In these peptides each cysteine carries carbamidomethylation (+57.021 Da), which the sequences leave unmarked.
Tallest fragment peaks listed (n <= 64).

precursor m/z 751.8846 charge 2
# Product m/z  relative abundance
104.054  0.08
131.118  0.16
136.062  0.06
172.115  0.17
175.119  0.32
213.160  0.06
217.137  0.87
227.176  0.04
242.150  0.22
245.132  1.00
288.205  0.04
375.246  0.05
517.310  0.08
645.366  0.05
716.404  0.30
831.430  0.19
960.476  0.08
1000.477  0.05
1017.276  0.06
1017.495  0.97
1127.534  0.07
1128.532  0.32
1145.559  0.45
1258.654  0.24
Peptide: MLIQGEDAQQTIR
ID confidence: 0.99
Close rivals: none in contention
Molecular formula: C62H107N19O22S; Calculated mass: 1501.7559 Da; Precursor error: -0.8 ppm; Bonds covered: 10 of 12; Precursor neutral mass: 1501.755 Da
Fragment annotation: 104.054 M immonium; 175.119 y1; 217.137 a2; 227.176 int LI; 242.150 int IQ; 245.132 b2; 288.205 y2; 517.310 y4; 645.366 y5; 716.404 y6; 831.430 y7; 960.476 y8; 1000.477 y9-NH3; 1017.495 y9; 1127.534 y10-H2O; 1128.532 y10-NH3; 1145.559 y10; 1258.654 y11

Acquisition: Taxon: Microbacterium sp. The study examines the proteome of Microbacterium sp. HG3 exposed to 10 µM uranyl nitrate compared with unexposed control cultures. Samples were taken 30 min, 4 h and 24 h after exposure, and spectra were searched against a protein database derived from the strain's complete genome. The digestion used trypsin. Instrument for these spectra: Q Exactive HF.